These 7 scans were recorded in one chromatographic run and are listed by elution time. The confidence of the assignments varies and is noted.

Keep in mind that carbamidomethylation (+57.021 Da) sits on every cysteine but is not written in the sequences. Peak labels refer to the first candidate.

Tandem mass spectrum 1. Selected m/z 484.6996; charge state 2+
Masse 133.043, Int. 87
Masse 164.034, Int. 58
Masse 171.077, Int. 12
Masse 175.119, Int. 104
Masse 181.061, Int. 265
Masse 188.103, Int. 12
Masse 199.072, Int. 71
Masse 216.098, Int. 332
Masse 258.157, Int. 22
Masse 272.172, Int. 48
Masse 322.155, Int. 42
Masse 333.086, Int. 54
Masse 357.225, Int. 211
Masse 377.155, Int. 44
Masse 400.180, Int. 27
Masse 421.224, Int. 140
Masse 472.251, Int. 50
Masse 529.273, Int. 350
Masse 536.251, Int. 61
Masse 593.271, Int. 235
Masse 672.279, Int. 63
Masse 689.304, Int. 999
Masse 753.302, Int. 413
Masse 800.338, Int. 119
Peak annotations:
175.119  y1 +R
322.155  y2 +M(ox)
421.224  y3 +V
536.251  y4 +D
593.271  y5 +G
753.302  y6 +C
377.155  y6²⁺
216.098  b2 +SQ
258.157  y2-CH4SO
357.225  y3-CH4SO
472.251  y4-CH4SO
529.273  y5-CH4SO
689.304  y6-CH4SO
199.072  b2-NH3
188.103  a2
333.086  internal-CGD
133.043  Imm-C(cam)
Top hit: SQCGDVM(ox)R
Estimated probability: 99%
Error: -0.5 ppm; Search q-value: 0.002; Precursor neutral mass: 967.385 Da; Residues whose order the peaks leave open: S1-Q2

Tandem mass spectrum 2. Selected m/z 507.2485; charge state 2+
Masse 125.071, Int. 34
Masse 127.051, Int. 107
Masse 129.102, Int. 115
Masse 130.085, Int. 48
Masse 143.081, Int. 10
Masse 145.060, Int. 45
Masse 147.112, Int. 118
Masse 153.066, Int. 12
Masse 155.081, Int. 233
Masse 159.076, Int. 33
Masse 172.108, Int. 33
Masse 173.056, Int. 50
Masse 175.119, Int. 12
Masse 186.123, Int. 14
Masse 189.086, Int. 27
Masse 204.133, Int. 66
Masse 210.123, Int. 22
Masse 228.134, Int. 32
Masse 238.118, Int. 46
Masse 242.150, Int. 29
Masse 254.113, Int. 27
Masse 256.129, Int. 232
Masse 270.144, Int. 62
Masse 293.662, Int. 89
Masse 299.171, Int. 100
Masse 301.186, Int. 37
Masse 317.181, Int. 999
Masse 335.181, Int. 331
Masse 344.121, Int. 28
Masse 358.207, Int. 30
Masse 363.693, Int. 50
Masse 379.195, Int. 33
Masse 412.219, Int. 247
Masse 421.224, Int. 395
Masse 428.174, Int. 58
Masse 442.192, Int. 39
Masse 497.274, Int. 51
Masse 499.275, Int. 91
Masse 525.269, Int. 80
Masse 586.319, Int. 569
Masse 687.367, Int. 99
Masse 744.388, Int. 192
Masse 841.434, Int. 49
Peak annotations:
147.112  y1 +K
204.133  y2 +G
317.181  y3 +P(ox)
586.319  y6 +P(ox)GV
293.662  y6²⁺
687.367  y7 +T
744.388  y8 +G
841.434  y9 +P
421.224  y9²⁺
173.056  b2 +GD
428.174  b5 +PGT
129.102  y1-H2O
130.085  y1-NH3
186.123  y2-H2O
299.171  y3-H2O
335.181  y7-H2O²⁺
363.693  y8-H2O²⁺
412.219  y9-H2O²⁺
145.060  a2
155.081  internal-PG
159.076  internal-GT
238.118  internal-PGT-H2O
256.129  internal-PGT
270.144  internal-P(ox)GV
525.269  internal-PGTP(ox)GV
Top hit: GDPGTP(ox)GVP(ox)GK
Estimated probability: 70%
Precursor neutral mass: 1012.482 Da

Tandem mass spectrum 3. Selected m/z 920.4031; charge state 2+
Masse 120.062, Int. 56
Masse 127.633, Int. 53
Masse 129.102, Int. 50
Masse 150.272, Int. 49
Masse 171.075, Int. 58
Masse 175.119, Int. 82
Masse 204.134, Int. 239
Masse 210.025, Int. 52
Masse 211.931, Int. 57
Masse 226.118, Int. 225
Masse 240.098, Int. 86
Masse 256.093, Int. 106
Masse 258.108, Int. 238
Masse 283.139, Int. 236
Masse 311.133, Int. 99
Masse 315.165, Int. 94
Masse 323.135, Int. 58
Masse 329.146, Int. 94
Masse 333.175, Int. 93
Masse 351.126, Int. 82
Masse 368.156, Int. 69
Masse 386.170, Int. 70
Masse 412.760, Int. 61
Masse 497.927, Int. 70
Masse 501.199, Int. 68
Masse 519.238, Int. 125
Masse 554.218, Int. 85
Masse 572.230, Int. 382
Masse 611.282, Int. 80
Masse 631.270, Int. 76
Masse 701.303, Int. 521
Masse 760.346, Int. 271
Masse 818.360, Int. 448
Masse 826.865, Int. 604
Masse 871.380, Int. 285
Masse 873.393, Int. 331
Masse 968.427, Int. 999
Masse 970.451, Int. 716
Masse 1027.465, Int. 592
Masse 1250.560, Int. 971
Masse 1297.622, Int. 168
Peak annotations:
204.134  y2 +GK
333.175  y3 +E
519.238  y5 +GE
760.346  y8 +GPS
873.393  y9 +P(ox)
970.451  y10 +P
1027.465  y11 +G
572.230  b7
129.102  y1-H2O
315.165  y3-H2O
1250.560  y13-H2O
818.360  y18-H2O²⁺
554.218  b7-H2O
171.075  internal-P(ox)G
240.098  internal-P(ox)GS-H2O
258.108  internal-P(ox)GS
283.139  internal-QGP
329.146  internal-P(ox)GSA
Top hit: GEP(ox)GSAGP(ox)QGPP(ox)GPSGEEGK
Estimated probability: 30%
Precursor neutral mass: 1838.792 Da

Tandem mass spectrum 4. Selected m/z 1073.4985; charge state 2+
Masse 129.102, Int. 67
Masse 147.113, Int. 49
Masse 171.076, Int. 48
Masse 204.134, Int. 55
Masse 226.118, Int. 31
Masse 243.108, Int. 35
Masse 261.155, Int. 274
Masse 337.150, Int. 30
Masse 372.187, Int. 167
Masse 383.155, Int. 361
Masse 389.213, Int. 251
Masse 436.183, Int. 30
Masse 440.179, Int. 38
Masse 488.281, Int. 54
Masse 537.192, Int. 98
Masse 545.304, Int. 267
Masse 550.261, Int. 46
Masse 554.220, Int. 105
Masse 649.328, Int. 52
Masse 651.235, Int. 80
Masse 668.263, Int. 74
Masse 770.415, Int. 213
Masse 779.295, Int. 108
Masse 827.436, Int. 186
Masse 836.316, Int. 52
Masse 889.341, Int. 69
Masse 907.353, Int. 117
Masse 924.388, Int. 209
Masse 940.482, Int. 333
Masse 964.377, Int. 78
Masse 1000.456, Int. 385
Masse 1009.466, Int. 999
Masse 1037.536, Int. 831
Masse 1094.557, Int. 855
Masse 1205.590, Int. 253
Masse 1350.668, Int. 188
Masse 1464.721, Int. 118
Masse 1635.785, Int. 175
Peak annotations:
147.113  y1 +K
204.134  y2 +G
261.155  y3 +G
389.213  y4 +Q
488.281  y5 +V
545.304  y6 +G
770.415  y8 +PQ
827.436  y9 +G
940.482  y10 +P(ox)
1037.536  y11 +P
1094.557  y12 +G
1350.668  y15 +GAQ
1464.721  y16 +N
1635.785  y18 +GN
1009.466  y22²⁺
924.388  b11
129.102  y1-H2O
372.187  y4-NH3
1205.590  y13-NH3
1000.456  y22-H2O²⁺
779.295  b9-NH3
836.316  b10-NH3
907.353  b11-NH3
171.076  internal-P(ox)G
226.118  internal-PQ
243.108  internal-NGA
383.155  internal-P(ox)GPD
440.179  internal-P(ox)GPDG
550.261  internal-PP(ox)GPQG
554.220  internal-P(ox)GPDGN
Top hit: GAP(ox)GPDGNNGAQGPP(ox)GPQGVQGGK
Estimated probability: 45%
Also possible: GAPGP(ox)DGNNGAQGPP(ox)GPQGVQGGK 25%
Precursor neutral mass: 2144.982 Da

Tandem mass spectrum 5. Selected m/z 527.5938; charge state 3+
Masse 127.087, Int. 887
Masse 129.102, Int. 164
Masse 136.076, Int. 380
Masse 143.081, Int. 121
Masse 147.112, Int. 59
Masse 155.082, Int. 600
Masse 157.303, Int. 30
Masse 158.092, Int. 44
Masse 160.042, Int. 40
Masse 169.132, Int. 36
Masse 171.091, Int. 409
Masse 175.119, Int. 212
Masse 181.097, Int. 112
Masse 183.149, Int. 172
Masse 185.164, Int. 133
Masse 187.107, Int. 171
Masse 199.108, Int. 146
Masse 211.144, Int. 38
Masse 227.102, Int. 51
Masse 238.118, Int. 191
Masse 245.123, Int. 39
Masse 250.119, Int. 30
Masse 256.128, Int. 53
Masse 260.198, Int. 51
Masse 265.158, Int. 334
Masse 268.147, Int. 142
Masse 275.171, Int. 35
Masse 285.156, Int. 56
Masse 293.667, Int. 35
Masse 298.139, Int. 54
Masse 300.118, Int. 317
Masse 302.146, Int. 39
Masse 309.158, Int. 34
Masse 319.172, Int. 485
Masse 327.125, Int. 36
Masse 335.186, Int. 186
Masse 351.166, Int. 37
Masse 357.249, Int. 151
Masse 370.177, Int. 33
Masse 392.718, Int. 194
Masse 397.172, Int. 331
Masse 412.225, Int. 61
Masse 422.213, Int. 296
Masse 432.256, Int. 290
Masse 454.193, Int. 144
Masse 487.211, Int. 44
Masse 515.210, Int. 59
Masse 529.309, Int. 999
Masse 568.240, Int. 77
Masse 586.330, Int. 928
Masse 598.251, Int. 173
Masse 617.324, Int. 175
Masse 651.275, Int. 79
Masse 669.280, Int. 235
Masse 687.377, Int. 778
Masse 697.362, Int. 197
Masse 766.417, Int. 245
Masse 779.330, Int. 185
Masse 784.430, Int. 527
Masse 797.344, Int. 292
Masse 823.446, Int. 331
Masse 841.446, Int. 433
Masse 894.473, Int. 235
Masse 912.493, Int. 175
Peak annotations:
175.119  y1 +R
319.172  y3 +GS
432.256  y4 +I
529.309  y5 +P
265.158  y5²⁺
586.330  y6 +G
293.667  y6²⁺
687.377  y7 +T
784.430  y8 +P
392.718  y8²⁺
841.446  y9 +G
912.493  y10 +A
155.082  b2 +GP
454.193  b5 +P(ox)GE
598.251  b7 +SG
669.280  b8 +A
797.344  b10 +AG
158.092  y1-NH3
245.123  y2-NH3
302.146  y3-NH3
285.156  y6-NH3²⁺
335.186  y7-H2O²⁺
766.417  y8-H2O
823.446  y9-H2O
412.225  y9-H2O²⁺
894.473  y10-H2O
250.119  b3-H2O
651.275  b8-H2O
779.330  b10-H2O
127.087  a2
143.081  internal-AA
181.097  internal-PT-H2O
183.149  internal-PI-CO
199.108  internal-PT
211.144  internal-PI
238.118  internal-GPT-H2O
256.128  internal-GPT
300.118  internal-P(ox)GE
397.172  internal-PP(ox)GE
515.210  internal-P(ox)GESGA
Top hit: GPP(ox)GESGAAGPTGPIGSR
Estimated probability: 70%
Precursor neutral mass: 1579.760 Da

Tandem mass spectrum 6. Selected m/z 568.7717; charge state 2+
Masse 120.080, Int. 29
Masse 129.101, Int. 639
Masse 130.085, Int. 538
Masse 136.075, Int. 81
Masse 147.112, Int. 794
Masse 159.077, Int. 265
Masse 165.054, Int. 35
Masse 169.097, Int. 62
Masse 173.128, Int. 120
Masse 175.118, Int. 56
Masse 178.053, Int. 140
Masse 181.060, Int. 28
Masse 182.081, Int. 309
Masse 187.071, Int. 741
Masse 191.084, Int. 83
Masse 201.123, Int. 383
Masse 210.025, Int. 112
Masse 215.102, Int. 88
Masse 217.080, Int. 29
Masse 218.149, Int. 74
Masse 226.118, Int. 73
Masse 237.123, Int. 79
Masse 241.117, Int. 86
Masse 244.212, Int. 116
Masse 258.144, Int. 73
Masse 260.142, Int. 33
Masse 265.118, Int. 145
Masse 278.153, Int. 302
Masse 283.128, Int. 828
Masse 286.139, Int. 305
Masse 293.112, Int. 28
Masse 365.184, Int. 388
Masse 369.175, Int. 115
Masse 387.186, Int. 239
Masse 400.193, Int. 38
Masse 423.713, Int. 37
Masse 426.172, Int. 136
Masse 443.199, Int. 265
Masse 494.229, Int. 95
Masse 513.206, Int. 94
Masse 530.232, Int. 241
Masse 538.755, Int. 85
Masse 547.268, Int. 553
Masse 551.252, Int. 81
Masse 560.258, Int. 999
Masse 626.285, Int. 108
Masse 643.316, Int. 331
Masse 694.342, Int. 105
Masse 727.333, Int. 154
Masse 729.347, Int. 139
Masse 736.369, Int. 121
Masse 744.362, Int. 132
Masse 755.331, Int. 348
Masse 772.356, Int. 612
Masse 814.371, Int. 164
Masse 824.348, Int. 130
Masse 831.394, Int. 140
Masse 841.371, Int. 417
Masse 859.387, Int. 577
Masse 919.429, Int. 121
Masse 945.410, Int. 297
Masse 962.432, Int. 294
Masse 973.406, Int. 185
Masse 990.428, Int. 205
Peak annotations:
147.112  y1 +K
278.153  y2 +M
365.184  y3 +S
494.229  y4 +E
694.342  y6 +SL
443.199  b3 +(carb)-RQD
530.232  b4 +S
643.316  b5 +L
772.356  b6 +E
859.387  b7 +S
990.428  b8 +M
129.101  y1-H2O
130.085  y1-NH3
260.142  y2-H2O
426.172  b3-NH3
513.206  b4-NH3
626.285  b5-NH3
755.331  b6-NH3
841.371  b7-H2O
973.406  b8-NH3
744.362  a6
831.394  a7
962.432  a8
560.258  prec-NH3²⁺
173.128  internal-SL-CO
201.123  internal-SL
217.080  internal-ES
Top hit: (carb)-RQDSLESMK
Estimated probability: 85%
Error: -0.3 ppm; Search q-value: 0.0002; Protein: Desmoplakin (DSP, P15924); Residues: 908-916; Precursor neutral mass: 1135.529 Da; Residues whose order the peaks leave open: R1-D3

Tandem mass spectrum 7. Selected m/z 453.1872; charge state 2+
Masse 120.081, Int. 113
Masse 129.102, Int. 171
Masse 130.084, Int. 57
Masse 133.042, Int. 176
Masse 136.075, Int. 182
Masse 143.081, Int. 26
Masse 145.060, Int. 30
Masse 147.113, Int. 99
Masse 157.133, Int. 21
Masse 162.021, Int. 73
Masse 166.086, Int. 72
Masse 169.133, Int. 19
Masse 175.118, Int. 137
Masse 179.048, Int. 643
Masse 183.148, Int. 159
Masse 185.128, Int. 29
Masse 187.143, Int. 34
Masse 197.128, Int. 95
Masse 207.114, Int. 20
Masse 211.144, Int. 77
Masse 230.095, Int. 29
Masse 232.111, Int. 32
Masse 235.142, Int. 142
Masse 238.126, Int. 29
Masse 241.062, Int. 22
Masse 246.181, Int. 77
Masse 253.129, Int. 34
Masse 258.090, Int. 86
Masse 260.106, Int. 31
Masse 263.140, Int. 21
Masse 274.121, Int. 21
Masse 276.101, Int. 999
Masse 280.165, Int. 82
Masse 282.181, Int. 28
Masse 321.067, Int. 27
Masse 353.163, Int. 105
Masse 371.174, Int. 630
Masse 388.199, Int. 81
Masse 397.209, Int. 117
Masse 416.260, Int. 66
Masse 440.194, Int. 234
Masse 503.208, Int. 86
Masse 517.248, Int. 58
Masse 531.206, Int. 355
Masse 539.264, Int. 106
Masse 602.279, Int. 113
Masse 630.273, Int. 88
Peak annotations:
179.048  y1 +C
276.101  y2 +P
258.090  b2 +CP
371.174  b3 +I
531.206  b4 +C
630.273  b5 +V
353.163  b3-H2O
133.042  a1
230.095  a2
503.208  a4
602.279  a5
169.133  internal-VP-CO
183.148  internal-PI-CO
197.128  internal-VP
211.144  internal-PI
232.111  internal-CV-CO
260.106  internal-CV
274.121  internal-IC
Top hit: CPICVPC
Estimated probability: 90%
Error: -0.7 ppm; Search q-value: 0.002; Precursor neutral mass: 904.360 Da; Residues whose order the peaks leave open: C1-P2

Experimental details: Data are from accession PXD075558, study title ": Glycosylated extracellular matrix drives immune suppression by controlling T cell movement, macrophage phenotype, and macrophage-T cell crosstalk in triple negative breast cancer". In terms of species, the sample is from Homo sapiens. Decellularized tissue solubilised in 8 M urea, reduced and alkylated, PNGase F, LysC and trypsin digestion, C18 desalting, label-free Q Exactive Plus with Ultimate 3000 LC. Digested with trypsin.